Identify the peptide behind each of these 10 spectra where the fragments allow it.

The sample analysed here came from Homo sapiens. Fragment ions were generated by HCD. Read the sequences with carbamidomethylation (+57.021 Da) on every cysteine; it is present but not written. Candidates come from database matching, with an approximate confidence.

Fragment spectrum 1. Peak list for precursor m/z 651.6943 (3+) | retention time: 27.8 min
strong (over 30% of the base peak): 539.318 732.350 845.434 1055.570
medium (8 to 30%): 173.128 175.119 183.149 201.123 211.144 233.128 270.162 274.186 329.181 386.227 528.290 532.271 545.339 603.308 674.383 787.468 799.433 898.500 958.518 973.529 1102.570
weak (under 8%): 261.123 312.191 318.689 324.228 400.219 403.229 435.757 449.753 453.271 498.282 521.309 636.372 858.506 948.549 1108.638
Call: (ac)-PITGKPYVPLLEAEEVR
Assignment confidence: weak
Runners-up: PITGK(ac)PYVPLLEAEEVR - weak
Peak assignments (top candidate):
1055.570 → y9
539.318 → b5
845.434 → y7
732.350 → y6
799.433 → b7
603.308 → y5
183.149 → internal PL-28
528.290 → y9^2
898.500 → b8
233.128 → internal PY-28
211.144 → internal PL
958.518 → y8
274.186 → y2
270.162 → b5^2
532.271 → y4
175.119 → y1
318.689 → b6^2
636.372 → b6
449.753 → b8^2
400.219 → b7^2
1108.638 → b10
261.123 → internal PY
324.228 → internal PLL
403.229 → y3
453.271 → internal PLLE
521.309 → b5-18
498.282 → b9^2

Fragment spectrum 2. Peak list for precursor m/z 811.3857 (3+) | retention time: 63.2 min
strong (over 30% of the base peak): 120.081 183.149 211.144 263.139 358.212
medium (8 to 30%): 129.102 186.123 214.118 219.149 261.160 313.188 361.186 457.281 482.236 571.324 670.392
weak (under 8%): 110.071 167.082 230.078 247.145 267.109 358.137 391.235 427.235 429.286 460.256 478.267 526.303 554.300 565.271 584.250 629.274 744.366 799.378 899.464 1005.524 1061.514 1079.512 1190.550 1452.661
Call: PLFVNVNDQTNEGIM(ox)HESKPF
Assignment confidence: very strong
Runners-up: none
PTMs: oxidation on M15 | Calculated mass: 2431.1478 Da | Bond coverage: 12 of 20 | Order not shown by the fragments: P1-L2, N7-D8, Q9-N11, G13-M15, H16-E17, P20-F21
Peak assignments:
263.139 → y2
183.149 → a2
211.144 → b2
358.212 → b3
120.081 → imm. F
214.118 → internal VN
361.186 → internal FVN
186.123 → internal VN-28
219.149 → internal FV-28
457.281 → b4
313.188 → internal VNV
571.324 → b5
261.160 → internal LF
670.392 → b6
482.236 → internal HESK
247.145 → internal FV
429.286 → a4
110.071 → imm. H
1061.514 → y9
267.109 → internal HE
391.235 → y3
554.300 → b5-17
1190.550 → y10
358.137 → internal NDQ
460.256 → y4-18
478.267 → y4
744.366 → y6
899.464 → b8
230.078 → internal ND

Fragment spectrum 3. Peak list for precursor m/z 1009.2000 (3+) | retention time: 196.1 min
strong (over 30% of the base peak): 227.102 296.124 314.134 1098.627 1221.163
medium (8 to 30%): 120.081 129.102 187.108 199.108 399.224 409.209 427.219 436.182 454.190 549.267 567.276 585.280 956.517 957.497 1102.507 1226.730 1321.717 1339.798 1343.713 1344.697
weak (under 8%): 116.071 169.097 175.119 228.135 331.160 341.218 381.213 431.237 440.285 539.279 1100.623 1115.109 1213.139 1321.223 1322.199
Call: SAPESIPDTFEDAVNILKPSTIIGVAGAGR
Assignment confidence: strong
Runners-up: none
PTMs: none | Calculated mass: 3024.5768 Da | Bond coverage: 8 of 29 | Order not shown by the fragments: S1-E4, S5-I6, P7-D8, T9-I16, P19-V25, A26-G29
Peak assignments:
1221.163 → y24^2
1098.627 → y12
296.124 → internal PES-18
314.134 → internal PES
567.276 → b6-18
1321.717 → y26^2 13C
427.219 → internal PESI
399.224 → internal PSTI
120.081 → imm. F
454.190 → b5-18
1226.730 → y13
585.280 → b6
1339.798 → y14
341.218 → internal NIL
1321.223 → y26^2
175.119 → y1
228.135 → a3
440.285 → internal VNIL
1115.109 → y22^2
431.237 → y5

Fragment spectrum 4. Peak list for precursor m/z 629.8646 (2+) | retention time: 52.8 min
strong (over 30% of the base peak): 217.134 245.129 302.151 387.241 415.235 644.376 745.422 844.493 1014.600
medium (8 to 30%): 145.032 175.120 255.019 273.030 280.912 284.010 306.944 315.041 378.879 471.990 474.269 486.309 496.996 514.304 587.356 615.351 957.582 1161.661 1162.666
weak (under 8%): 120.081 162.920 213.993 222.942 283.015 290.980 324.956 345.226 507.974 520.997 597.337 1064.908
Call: PFGLVTGLEAVR
Assignment confidence: very strong
Runners-up: none
PTMs: none | Calculated mass: 1257.7081 Da | Bond coverage: 10 of 11 | Order not shown by the fragments: A10-V11
Peak assignments:
745.422 → y7
1014.600 → y10
217.134 → a2
844.493 → y8
415.235 → b4
302.151 → b3
387.241 → a4
644.376 → y6
245.129 → b2
514.304 → b5
175.120 → y1
474.269 → y4
486.309 → a5
1162.666 → y11 13C
1161.661 → y11
957.582 → y9
587.356 → y5
615.351 → b6
120.081 → imm. F
345.226 → y3
597.337 → b6-18

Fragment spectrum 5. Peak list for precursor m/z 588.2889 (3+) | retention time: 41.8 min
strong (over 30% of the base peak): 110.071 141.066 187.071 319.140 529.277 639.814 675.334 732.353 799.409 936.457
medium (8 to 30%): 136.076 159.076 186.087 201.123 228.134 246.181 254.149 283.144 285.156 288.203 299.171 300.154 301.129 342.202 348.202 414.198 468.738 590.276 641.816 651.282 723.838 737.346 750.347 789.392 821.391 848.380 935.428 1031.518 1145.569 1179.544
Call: ADINAVNEHGNVPLHY
Assignment confidence: very strong
Runners-up: none
PTMs: none | Calculated mass: 1761.8434 Da | Bond coverage: 9 of 15 | Order not shown by the fragments: A1-D2, N7-E8, G10-V12, P13-L14, H15-Y16
Peak assignments:
319.140 → y2
110.071 → imm. H
529.277 → y4
732.353 → y13^2
675.334 → y12^2
639.814 → y11^2
799.409 → y7
187.071 → b2
228.134 → internal IN
590.276 → y10^2
723.838 → y13-17^2
136.076 → imm. Y
159.076 → a2
186.087 → internal NA
1179.544 → y10
468.738 → y8^2
285.156 → internal NAV
301.129 → y2-18
414.198 → b4
348.202 → internal PLH
299.171 → internal INA
300.154 → b3

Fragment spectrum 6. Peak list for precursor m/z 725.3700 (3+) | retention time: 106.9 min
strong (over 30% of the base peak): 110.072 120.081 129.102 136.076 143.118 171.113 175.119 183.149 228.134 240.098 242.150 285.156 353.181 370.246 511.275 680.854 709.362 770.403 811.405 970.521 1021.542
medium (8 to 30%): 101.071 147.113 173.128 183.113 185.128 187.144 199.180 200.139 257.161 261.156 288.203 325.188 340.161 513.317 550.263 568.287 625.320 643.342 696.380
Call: GLGGIGMGLGPGGQPIDANHLNK via the M+1 peak
Assignment confidence: strong
Runners-up: none
PTMs: none | Calculated mass: 2172.1110 Da | Bond coverage: 10 of 22 | Order not shown by the fragments: G1-L2, I5-L9, P11-Q14, P15-I16, A18-L21
Peak assignments:
143.118 → a2
1021.542 → y9
129.102 → y1-18
285.156 → b4
110.072 → imm. H
171.113 → b2
511.275 → y9^2
709.362 → y14^2
228.134 → b3
811.405 → y7
680.854 → y13^2
147.113 → y1
340.161 → internal PGGQ
568.287 → b7-18
325.188 → internal GLGP
261.156 → y2
101.071 → imm. Q
696.380 → y6
200.139 → a3
257.161 → a4

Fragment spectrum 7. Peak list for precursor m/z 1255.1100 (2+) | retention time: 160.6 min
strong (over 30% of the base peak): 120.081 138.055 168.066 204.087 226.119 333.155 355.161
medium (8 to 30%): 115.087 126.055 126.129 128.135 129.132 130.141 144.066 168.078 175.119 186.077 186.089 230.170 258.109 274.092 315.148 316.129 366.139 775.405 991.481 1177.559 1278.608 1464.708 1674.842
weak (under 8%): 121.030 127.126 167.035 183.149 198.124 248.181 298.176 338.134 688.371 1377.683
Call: QGFFPQEPLSVTWSESGQGVTAR via the M+1 peak
Assignment confidence: strong
Runners-up: none
PTMs: none | Calculated mass: 2507.2081 Da | Bond coverage: 11 of 22 | Order not shown by the fragments: Q1-G2, F4-E7, P8-L9, S14-E15, G17-A22
Peak assignments:
120.081 → imm. F
333.155 → b3
355.161 → internal PQE
1278.608 → y12
775.405 → y8
316.129 → b3-17
1674.842 → y16
186.089 → b2
991.481 → y10
1177.559 → y11
175.119 → y1
1464.708 → y14
168.078 → b2-18
315.148 → b3-18
298.176 → internal PLS
688.371 → y7
1377.683 → y13

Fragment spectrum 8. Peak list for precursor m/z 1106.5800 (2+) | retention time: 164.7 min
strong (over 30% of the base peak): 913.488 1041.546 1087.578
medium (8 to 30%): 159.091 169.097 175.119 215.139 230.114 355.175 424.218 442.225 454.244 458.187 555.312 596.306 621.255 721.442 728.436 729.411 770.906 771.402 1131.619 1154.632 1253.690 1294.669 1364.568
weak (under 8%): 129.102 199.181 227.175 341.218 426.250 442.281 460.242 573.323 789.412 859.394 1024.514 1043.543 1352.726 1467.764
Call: LLNSNAMDVVLQPSPALSWR via the M+1 peak
Assignment confidence: strong
Runners-up: none
PTMs: none | Calculated mass: 2210.1518 Da | Bond coverage: 9 of 19 | Order not shown by the fragments: S4-D8, P13-S14, P15-W19
Peak assignments:
913.488 → y8
1041.546 → y9
1154.632 → y10
1253.690 → y11
729.411 → y6
175.119 → y1
159.091 → imm. W
169.097 → internal PA
596.306 → b6-17
227.175 → b2
1024.514 → y9-17
859.394 → b8
341.218 → b3
199.181 → a2

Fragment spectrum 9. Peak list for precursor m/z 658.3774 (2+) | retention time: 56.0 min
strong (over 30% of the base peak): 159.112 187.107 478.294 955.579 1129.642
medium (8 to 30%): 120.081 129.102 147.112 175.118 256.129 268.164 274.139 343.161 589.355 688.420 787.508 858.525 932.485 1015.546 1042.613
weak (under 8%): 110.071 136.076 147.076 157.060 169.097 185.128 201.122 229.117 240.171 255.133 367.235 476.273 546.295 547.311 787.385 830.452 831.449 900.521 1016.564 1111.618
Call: SVSSPAVVLETVK
Assignment confidence: very strong
Runners-up: none
PTMs: none | Calculated mass: 1314.7395 Da | Bond coverage: 8 of 12 | Order not shown by the fragments: S1-V2, A6-V7, E10-V12
Peak assignments:
159.112 → a2
1129.642 → y11
955.579 → y9
478.294 → y9^2
187.107 → b2
688.420 → y6
1042.613 → y10
858.525 → y8
256.129 → b3-18
589.355 → y5
343.161 → b4-18
274.139 → b3
129.102 → y1-18
147.112 → y1
268.164 → internal PAV
169.097 → b2-18
476.273 → y4
367.235 → internal PAVV
201.122 → internal TV

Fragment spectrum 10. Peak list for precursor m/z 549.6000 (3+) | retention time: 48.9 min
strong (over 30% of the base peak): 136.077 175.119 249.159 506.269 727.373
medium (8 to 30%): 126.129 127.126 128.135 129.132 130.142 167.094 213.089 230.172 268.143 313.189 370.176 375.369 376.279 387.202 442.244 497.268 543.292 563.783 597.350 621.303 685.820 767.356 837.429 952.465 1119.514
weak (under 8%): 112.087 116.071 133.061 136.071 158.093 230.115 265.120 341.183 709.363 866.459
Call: IYEDN(deam)QRPSGVPDR
Assignment confidence: strong
Runners-up: none
PTMs: deamidation on N5 | Calculated mass: 1645.7696 Da | Bond coverage: 10 of 13 | Order not shown by the fragments: P8-S9, G10-V11, P12-D13
Peak assignments:
136.077 → imm. Y
727.373 → y7
175.119 → y1
506.269 → y9^2
249.159 → a2
685.820 → y12^2
370.176 → y3-17
563.783 → y10^2
387.202 → y3
497.268 → y9-18^2
442.244 → y8^2
767.356 → y13^2
543.292 → y5
621.303 → y11^2
213.089 → internal PD
341.183 → internal PSGV
709.363 → y7-18
112.087 → imm. R-17
866.459 → y8-17
158.093 → y1-17